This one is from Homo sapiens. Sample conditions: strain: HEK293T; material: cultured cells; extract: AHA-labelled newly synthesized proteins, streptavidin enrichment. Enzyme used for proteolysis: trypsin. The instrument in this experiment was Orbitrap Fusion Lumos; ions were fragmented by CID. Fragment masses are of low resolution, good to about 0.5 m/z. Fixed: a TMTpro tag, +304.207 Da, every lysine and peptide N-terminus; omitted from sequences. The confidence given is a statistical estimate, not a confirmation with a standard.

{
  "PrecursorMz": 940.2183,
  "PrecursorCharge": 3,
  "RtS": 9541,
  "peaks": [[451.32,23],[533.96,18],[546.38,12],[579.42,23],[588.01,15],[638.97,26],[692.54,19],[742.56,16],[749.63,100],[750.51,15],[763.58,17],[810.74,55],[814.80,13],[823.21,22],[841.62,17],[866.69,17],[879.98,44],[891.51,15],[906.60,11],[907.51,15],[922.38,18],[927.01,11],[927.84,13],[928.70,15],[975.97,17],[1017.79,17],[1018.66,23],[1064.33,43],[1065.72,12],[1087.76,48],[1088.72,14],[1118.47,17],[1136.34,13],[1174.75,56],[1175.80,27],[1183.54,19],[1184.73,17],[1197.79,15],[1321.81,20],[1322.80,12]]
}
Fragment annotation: [(451.32, "y(1)"), (579.42, "y(2)"), (692.54, "y(3)"), (763.58, "y(4)"), (891.51, "y(5)"), (1087.76, "y(7)"), (1174.75, "y(8)"), (588.01, "y(8)++"), (1321.81, "y(9)"), (546.38, "b(2)"), (742.56, "b(4)"), (841.62, "b(5)"), (1197.79, "b(9)"), (749.63, "b(11)++"), (823.21, "b(12)++"), (866.69, "b(13)++"), (1064.33, "b(17)++"), (1175.80, "y(8) M+1"), (1322.80, "y(9) M+1")]
Suggested sequence: QIPVVGSVLNWFSPVQALQK
Conf.: 0.99
Runners-up: none found
Modifications: only the fixed ones; Mass error: -2.5 ppm; Matched intensity: 56%; Bond coverage: 12 of 19; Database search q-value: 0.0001; Source protein: Pyridoxal-dependent decarboxylase domain-containing protein 1 (PDXDC1, Q6P996); Position in protein: 640-659; Organism: Homo sapiens; Observed mass: 2817.633 Da; Order taken from the database: Q1-I2, P3-V4, G6-L9, N10-W11, P14-V15